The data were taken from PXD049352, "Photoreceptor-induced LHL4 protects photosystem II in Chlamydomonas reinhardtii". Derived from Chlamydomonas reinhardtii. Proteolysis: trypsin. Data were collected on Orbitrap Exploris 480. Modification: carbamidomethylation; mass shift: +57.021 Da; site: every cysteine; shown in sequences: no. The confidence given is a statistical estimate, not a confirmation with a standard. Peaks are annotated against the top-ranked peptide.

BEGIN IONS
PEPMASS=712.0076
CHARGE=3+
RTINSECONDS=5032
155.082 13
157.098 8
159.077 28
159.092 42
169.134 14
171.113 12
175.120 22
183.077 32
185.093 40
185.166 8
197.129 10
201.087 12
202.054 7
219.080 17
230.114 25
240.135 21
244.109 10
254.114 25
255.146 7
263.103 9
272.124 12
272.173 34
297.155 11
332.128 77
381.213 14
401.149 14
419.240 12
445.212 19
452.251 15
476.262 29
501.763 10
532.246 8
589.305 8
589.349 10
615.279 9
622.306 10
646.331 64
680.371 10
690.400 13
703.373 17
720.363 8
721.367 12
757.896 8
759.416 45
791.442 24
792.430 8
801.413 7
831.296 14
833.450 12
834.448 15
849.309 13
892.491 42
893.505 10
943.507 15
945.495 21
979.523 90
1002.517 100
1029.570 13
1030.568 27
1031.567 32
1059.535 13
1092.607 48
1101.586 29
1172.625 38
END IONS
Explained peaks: 159.09 [W immonium]; 183.08 [b2-H2O]; 201.09 [b2]; 254.11 [b3-H2O]; 272.12 [b3]; 381.21 [y3]; 401.15 [b4-H2O]; 452.25 [y4]; 501.76 [y9²⁺]; 589.31 [y5]; 646.33 [y6]; 757.90 [y15²⁺]; 759.42 [y7]; 801.41 [y16²⁺]; 831.30 [b9-H2O]; 849.31 [b9]; 945.50 [y8]; 1002.52 [y9]; 1101.59 [y10]; 1172.63 [y11]
Best hit: [Acetyl]-TGAM[Oxidation]NSGDGIAVGWLGHASFK [likely]
Neutral mass: 2133.001 Da